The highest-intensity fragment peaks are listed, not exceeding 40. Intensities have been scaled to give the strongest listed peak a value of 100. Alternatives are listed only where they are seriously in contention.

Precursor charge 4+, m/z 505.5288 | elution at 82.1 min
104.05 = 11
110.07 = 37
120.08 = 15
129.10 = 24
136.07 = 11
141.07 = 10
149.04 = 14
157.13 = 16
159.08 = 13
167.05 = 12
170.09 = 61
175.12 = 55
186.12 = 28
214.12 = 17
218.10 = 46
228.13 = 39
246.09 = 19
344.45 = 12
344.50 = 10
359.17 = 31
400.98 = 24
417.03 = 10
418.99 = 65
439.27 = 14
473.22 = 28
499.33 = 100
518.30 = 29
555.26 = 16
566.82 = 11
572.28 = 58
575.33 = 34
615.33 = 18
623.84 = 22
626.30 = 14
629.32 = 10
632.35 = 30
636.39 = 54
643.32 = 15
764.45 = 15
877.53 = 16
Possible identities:
#1 NMINVALNNGTLQHPVKGV, 0.90
Molecular formula: C87H147N27O26S; Monoisotopic mass: 2018.0731 Da; Error: +6.4 ppm; Explained intensity: 66%; Precursor neutral mass: 2018.086 Da
Explained peaks: y5+ 499.33, y6+ 636.39, y7+ 764.45, y8+ 877.53, y8++ 439.27, y10++ 518.30, y11++ 575.33, y12++ 632.35, b2+ 246.09, b3+ 359.17, b4+ 473.22, b5+ 572.28, b6+ 643.32, y11-NH3++ 566.82, y12-NH3++ 623.84, b5-NH3+ 555.26, b6-NH3+ 626.30, a2+ 218.10, internal-GT-H2O 141.07, internal-GT 159.08, internal-KG 186.12, internal-NV 214.12, internal-IN 228.13, immonium M 104.05, immonium H 110.07

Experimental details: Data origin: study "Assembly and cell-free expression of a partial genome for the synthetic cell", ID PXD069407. The sample: material: cell-free expression reaction (PURE system); time: 16 h at 37 °C; extract: tryptic digest. For digestion, trypsin was used. Tandem mass spectra were obtained on Q Exactive.